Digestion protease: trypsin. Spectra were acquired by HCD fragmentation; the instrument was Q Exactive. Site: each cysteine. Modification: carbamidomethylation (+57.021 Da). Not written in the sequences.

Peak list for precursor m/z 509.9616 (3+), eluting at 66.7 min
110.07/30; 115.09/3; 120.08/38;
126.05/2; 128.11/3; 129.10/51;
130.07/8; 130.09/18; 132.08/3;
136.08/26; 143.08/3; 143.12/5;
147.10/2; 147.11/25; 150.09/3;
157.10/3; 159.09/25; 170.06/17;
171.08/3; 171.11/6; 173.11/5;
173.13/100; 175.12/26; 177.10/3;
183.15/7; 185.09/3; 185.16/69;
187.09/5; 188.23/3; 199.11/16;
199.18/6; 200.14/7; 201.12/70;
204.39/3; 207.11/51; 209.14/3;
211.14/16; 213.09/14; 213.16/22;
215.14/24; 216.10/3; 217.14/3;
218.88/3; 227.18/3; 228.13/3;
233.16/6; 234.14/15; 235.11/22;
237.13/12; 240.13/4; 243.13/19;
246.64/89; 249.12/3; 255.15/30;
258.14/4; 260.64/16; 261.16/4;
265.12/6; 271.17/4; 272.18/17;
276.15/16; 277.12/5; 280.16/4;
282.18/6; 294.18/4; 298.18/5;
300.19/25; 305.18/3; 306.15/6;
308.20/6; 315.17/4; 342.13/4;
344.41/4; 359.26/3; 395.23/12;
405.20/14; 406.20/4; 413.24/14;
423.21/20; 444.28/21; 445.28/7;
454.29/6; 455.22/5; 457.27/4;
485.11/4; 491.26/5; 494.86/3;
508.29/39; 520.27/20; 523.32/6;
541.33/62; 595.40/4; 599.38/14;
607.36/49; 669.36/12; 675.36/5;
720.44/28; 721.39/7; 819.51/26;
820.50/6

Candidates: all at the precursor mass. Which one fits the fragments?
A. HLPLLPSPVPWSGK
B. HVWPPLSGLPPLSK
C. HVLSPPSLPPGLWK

B: HVWPPLSGLPPLSK.

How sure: high
Matched peaks:
541.33 → y5
129.10 → y1-18
110.07 → immonium H
147.11 → y1
159.09 → immonium W
444.28 → y4
423.21 → b3
520.27 → b4
130.09 → y1-17
260.64 → b4^2
234.14 → y2
405.20 → b3-18
395.23 → PPLS internal
237.13 → b2
308.20 → PPL internal
523.32 → y5-18
298.18 → PLS internal
258.14 → LSG internal
240.13 → LSG-18 internal
271.17 → y5^2
280.16 → PLS-18 internal
209.14 → a2